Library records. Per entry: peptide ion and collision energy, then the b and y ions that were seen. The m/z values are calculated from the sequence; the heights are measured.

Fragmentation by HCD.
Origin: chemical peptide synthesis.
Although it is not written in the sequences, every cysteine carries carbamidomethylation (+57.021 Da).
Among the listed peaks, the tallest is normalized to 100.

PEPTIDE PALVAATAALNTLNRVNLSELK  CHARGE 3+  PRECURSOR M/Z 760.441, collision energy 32
147.113  13 y1
169.097  94 b2
260.197  23 y2
282.181  100 b3
381.250  25 b4
389.239  5 y3
452.287  11 b5
476.271  13 y4
523.324  6 b6
589.356  5 y5
624.372  2 b7
700.896  2 y12²⁺
703.398  7 y6
757.438  6 y13²⁺
766.446  3 b9
792.957  13 y14²⁺
802.467  2 y7
828.476  17 y15²⁺
878.999  35 y16²⁺
914.518  39 y17²⁺
950.037  77 y18²⁺
958.568  3 y8
999.571  39 y19²⁺
1056.113  20 y20²⁺
1072.611  4 y9
1091.631  13 y21²⁺
1185.695  2 y10
1286.743  6 y11
1400.786  10 y12
1513.870  5 y13
1584.907  3 y14

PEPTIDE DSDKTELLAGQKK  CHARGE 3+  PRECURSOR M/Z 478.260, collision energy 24
147.113  30 y1
203.066  8 b2
266.166  18 y5²⁺
275.208  6 y2
322.708  33 y6²⁺
379.250  10 y7²⁺
395.185  13 b7²⁺
460.288  45 y4
494.295  9 y9²⁺
531.325  100 y5
558.343  7 y10²⁺
615.856  20 y11²⁺
644.409  21 y6
659.372  8 y12²⁺
676.278  31 b6
789.362  66 b7
902.447  11 b8

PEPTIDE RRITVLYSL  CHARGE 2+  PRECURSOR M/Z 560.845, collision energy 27
132.102  13 y1
219.134  55 y2
313.210  6 b2
313.708  11 b5²⁺
370.250  42 b6²⁺
382.197  13 y3
451.782  100 b7²⁺
495.298  72 b8²⁺
626.410  6 b5
739.494  15 b6
902.557  19 b7

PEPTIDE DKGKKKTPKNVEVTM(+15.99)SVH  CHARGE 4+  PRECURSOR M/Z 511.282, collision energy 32
156.077  87 y1
244.129  11 b2
245.110  6 y4²⁺
255.145  10 y2
279.174  3 b5²⁺
295.634  38 y5²⁺
301.151  2 b3
342.177  38 y3
343.221  13 b6²⁺
345.168  11 y6²⁺
375.896  6 b10³⁺
393.745  16 b7²⁺
408.919  22 b11³⁺
429.246  7 b4
451.933  57 b12³⁺
484.956  27 b13³⁺
489.213  51 y4
506.319  11 b9²⁺
516.245  3 y9²⁺
518.638  9 b14³⁺
557.341  5 b5
563.341  9 b10²⁺
567.650  4 b15³⁺
580.292  3 y10²⁺
590.260  100 y5
596.661  4 b16³⁺
600.333  23 y16³⁺
612.875  31 b11²⁺
628.819  16 y11²⁺
677.396  96 b12²⁺
679.343  6 y12²⁺
685.436  3 b6
689.329  45 y6
726.930  31 b13²⁺
777.454  5 b14²⁺
786.483  5 b7
818.371  13 y7
894.488  3 b16²⁺
1031.483  2 y9

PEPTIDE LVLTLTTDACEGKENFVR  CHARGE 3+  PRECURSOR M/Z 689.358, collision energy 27
175.119  8 y1
213.160  73 b2
326.244  9 b3
427.292  6 b4
535.299  4 y4
605.288  11 y10²⁺
662.801  10 y11²⁺
664.341  5 y5
713.325  24 y12²⁺
763.849  63 y13²⁺
792.436  3 y6
820.391  52 y14²⁺
849.458  8 y7
870.915  78 y15²⁺
927.457  100 y16²⁺
976.991  4 y17²⁺
978.500  9 y8
1138.531  4 y9
1209.568  4 y10

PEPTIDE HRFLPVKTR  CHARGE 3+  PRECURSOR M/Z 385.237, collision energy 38
147.587  5 b2²⁺
175.119  100 y1
221.121  5 b3²⁺
276.167  10 y2
277.664  7 b4²⁺
294.167  16 b2
326.190  3 b5²⁺
404.262  22 y3
441.236  9 b3
503.330  15 y4
554.320  20 b4
600.383  12 y5

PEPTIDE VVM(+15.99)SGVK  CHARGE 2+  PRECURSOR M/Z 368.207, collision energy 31
147.113  36 y1
199.144  29 b2
246.181  11 y2
269.139  2 y5²⁺
303.203  19 y3
318.673  11 y6²⁺
346.180  3 b3
390.235  53 y4
490.233  6 b5
537.270  100 y5
636.339  71 y6

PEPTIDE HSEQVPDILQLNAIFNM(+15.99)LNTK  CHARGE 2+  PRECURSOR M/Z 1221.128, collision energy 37
147.113  13 y1
225.098  75 b2
248.160  13 y2
354.141  27 b3
362.203  13 y3
475.287  8 y4
482.199  100 b4
581.268  76 b5
723.373  15 b13²⁺
736.366  10 y6
793.348  17 b7
883.434  10 y7
906.432  10 b8
1019.516  11 b9
1147.574  6 b10

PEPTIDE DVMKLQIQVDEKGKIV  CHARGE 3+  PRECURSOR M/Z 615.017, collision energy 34
118.086  74 y1
215.103  100 b2
231.170  39 y2
337.216  4 y6²⁺
346.143  12 b3
358.194  5 b6²⁺
359.265  9 y3
394.729  9 y7²⁺
414.736  6 b7²⁺
416.287  20 y4
444.263  10 y8²⁺
474.238  7 b4
508.293  7 y9²⁺
544.382  19 y5
564.835  6 y10²⁺
587.322  42 b5
628.864  6 y11²⁺
673.424  19 y6
685.406  17 y12²⁺
715.381  70 b6
749.454  24 y13²⁺
788.451  47 y7
806.940  17 b14²⁺
814.974  22 y14²⁺
828.465  34 b7
887.520  38 y8
956.523  11 b8
1128.662  8 y10

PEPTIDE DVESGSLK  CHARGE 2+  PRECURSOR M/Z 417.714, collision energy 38
147.113  100 y1
215.103  40 b2
246.145  2 y5²⁺
260.197  64 y2
347.229  28 y3
404.250  41 y4
491.282  78 y5
620.325  94 y6

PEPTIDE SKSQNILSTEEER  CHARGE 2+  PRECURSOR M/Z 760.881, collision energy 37
175.119  48 y1
216.134  24 b2
304.162  27 y2
431.225  16 b4
750.326  43 y6
863.411  100 y7
976.495  40 y8
1090.537  51 y9
1305.628  59 y11